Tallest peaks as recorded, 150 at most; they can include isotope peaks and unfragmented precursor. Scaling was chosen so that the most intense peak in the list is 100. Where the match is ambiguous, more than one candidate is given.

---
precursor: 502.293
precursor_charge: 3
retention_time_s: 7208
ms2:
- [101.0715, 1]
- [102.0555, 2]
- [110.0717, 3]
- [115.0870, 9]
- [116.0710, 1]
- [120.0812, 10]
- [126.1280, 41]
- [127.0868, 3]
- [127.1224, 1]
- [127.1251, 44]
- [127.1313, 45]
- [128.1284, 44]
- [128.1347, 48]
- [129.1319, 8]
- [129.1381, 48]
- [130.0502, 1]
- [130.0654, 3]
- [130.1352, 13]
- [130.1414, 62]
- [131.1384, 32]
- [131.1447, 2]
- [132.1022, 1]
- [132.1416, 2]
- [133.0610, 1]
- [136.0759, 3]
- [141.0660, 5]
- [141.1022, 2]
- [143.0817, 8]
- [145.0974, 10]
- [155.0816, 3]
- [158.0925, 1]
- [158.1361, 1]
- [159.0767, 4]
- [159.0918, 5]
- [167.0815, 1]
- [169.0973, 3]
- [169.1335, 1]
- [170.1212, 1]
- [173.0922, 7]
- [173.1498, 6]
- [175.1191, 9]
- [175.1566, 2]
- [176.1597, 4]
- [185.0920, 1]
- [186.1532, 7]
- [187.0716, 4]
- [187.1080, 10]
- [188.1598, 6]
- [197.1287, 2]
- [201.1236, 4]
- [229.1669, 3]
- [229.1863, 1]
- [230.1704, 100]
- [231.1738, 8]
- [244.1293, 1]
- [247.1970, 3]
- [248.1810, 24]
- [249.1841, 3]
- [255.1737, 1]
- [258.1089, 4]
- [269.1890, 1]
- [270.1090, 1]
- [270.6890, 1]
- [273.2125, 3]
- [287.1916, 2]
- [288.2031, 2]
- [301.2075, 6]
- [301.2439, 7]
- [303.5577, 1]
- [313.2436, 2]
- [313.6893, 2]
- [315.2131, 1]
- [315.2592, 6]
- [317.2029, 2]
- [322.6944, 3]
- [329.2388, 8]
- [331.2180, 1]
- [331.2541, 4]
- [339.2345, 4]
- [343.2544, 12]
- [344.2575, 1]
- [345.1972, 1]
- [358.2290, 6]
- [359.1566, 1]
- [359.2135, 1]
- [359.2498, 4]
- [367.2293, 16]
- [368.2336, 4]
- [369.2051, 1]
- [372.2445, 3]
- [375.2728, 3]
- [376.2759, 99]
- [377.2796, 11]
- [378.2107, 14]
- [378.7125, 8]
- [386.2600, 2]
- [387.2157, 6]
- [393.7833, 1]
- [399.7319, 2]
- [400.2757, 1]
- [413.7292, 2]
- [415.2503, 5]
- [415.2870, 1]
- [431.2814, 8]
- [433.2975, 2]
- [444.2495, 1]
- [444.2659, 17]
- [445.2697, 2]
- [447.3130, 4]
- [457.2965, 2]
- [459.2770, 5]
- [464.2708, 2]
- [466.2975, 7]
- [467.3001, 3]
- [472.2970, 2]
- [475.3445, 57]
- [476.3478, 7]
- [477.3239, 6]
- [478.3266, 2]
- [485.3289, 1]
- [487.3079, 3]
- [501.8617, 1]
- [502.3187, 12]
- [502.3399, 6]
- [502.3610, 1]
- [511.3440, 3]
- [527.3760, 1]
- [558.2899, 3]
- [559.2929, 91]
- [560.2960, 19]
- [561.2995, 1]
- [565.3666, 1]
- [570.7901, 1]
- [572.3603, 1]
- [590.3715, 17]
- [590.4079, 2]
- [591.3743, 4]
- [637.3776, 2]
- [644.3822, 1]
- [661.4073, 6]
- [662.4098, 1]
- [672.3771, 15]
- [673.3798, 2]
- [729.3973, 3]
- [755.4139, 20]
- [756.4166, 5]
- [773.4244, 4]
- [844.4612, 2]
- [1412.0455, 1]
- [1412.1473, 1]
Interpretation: [+229.1629]-VDDITAADVK[+229.1629]
ID confidence: 99%
Not ruled out: n/a
PTMs: a TMT 6/10/11-plex tag on the N-terminus and a TMT 6/10/11-plex tag on K10
Formula: C60[13C]8H115N13[15N]2O22
Share of listed intensity explained: 73%
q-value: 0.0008
Measured neutral mass: 1503.857 Da
Stretches of unproven order: none
Marked peaks: 115.0870 -> internal-AA-CO; 126.1280 -> tag reporter; 127.1224 -> tag reporter; 127.1251 -> tag reporter; 127.1313 -> tag reporter; 128.1284 -> tag reporter; 128.1347 -> tag reporter; 129.1319 -> tag reporter; 129.1381 -> tag reporter; 130.1352 -> tag reporter; 130.1414 -> tag reporter; 131.1384 -> tag reporter; 131.1447 -> tag reporter; 132.1416 -> tag reporter 13C; 143.0817 -> internal-AA; 145.0974 -> internal-TA-CO; 155.0816 -> internal-TA-H2O; 159.0767 -> internal-AD-CO; 173.0922 -> internal-TA; 187.0716 -> internal-AD; 230.1704 -> tag ion; 231.1738 -> tag ion 13C; 244.1293 -> internal-TAA; 258.1089 -> internal-AAD; 301.2439 -> a1+; 322.6944 -> y4-NH3++; 329.2388 -> b1+; 359.1566 -> internal-TAAD; 359.2498 -> y1-NH3+; 376.2759 -> y1+; 377.2796 -> y1+ 13C; 444.2659 -> b2+; 445.2697 -> b2+ 13C; 475.3445 -> y2+; 476.3478 -> y2+ 13C; 559.2929 -> b3+; 560.2960 -> b3+ 13C; 561.2995 -> b3+ 13C2; 572.3603 -> y3-H2O+; 590.3715 -> y3+; 591.3743 -> y3+ 13C; 644.3822 -> y4-NH3+; 661.4073 -> y4+; 662.4098 -> y4+ 13C; 672.3771 -> b4+; 673.3798 -> b4+ 13C; 755.4139 -> b5-H2O+; 756.4166 -> b5-H2O+ 13C; 773.4244 -> b5+; 844.4612 -> b6+

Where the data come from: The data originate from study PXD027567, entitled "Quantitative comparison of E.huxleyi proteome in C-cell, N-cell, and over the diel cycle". This one is from Emiliania huxleyi. Proteolysis: trypsin. Note that the data were acquired on Q Exactive HF with HCD fragmentation.